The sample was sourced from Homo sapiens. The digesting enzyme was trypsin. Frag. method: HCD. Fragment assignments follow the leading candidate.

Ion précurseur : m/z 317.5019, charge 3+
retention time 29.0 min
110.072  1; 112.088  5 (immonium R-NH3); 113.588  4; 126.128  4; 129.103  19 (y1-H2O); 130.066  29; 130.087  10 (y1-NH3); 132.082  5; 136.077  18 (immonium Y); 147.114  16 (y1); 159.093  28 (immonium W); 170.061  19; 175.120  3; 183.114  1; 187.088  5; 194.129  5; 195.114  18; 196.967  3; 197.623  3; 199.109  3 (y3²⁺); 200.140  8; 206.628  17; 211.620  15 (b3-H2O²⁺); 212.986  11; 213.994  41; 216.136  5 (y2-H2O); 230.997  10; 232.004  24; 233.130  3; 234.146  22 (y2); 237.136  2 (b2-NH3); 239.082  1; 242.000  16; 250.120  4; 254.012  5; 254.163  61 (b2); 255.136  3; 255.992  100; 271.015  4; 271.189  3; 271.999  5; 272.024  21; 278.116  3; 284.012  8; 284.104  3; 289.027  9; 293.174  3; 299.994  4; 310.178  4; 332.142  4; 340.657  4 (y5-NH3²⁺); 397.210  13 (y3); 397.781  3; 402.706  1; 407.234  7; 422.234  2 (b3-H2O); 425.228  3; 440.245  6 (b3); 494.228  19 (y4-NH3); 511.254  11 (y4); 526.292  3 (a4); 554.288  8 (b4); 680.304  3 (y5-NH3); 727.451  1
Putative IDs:
1) RPWNYSK (confidence 99%)
Chemical formula: C44H63N13O11
Mass error: +7.2 ppm
From protein: Large ribosomal subunit protein mL44 (MRPL44, Q9H9J2)
Position in protein: 312-318
Organism: Homo sapiens
Measured neutral mass: 949.484 Da
Order not fixed by the main ion series: R1-P2